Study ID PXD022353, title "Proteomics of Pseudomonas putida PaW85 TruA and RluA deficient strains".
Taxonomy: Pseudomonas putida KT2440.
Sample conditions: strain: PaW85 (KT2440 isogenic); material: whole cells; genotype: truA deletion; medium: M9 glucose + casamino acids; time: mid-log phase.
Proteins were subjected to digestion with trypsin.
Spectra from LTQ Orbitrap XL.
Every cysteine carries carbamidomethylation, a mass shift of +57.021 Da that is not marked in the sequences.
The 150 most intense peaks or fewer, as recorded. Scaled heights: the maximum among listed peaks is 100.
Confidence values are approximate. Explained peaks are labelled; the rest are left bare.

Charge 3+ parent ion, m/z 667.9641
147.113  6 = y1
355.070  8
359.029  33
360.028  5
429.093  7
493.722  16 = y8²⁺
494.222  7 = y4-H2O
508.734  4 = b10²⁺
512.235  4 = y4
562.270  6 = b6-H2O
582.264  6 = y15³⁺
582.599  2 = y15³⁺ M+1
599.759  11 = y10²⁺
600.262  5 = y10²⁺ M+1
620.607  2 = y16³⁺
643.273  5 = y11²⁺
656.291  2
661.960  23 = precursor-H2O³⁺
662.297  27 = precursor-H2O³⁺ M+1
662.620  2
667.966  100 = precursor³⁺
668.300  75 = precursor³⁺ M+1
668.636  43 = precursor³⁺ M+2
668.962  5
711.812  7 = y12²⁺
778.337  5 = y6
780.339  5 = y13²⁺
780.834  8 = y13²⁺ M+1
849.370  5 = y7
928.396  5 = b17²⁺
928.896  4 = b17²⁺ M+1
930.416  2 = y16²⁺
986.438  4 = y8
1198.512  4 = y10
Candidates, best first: {"AADGKHHSPDHAHEYSDK": "99%"}
Chemical formula: C84H120N28O30 | Precursor mass error: -1.0 ppm | Matched intensity: 86% | Bond coverage: 11 of 17 | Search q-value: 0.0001 | From protein: Ribosomal silencing factor RsfS (rsfS, Q88DL6) | Organism: Pseudomonas putida | Observed mass: 2000.870 Da | Residues whose order the peaks leave open: G4-K5, P9-D10, H13-E14, Y15-D17